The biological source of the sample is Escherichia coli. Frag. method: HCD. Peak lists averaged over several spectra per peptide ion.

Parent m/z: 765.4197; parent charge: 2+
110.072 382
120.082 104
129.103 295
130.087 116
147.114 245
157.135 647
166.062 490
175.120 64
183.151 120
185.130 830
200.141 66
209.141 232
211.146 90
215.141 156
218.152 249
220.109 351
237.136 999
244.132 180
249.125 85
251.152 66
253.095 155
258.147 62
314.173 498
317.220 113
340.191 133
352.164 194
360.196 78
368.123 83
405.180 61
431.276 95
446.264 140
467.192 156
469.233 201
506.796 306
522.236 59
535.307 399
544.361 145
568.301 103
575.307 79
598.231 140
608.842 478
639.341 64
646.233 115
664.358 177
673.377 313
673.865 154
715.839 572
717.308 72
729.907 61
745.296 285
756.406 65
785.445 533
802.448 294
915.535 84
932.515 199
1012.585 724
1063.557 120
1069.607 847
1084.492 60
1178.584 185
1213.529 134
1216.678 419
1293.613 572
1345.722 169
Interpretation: ALEFGPIEELRQK
Confidence: near certain
Formula: C69H112N18O21; Intensity explained: 48%; From protein: Probable anaerobic dimethyl sulfoxide reductase chain YnfG (ynfG, P0AAJ1); Protein positions: 149-161; Taxon: Escherichia coli
Fragment matches: 120.082 (F immonium), 129.103 (y1-H2O), 130.087 (y1-NH3), 147.114 (y1), 157.135 (a2), 183.151 (internal-PI-CO), 185.130 (b2), 211.146 (internal-PI), 258.147 (y2-NH3), 314.173 (b3), 340.191 (internal-PIE), 431.276 (y3), 469.233 (internal-PIEE), 506.796 (y8^2), 535.307 (y9^2), 544.361 (y4), 608.842 (y10^2), 664.358 (y11-H2O^2), 729.907 (y12^2), 802.448 (y6), 915.535 (y7), 1012.585 (y8), 1069.607 (y9), 1216.678 (y10), 1345.722 (y11)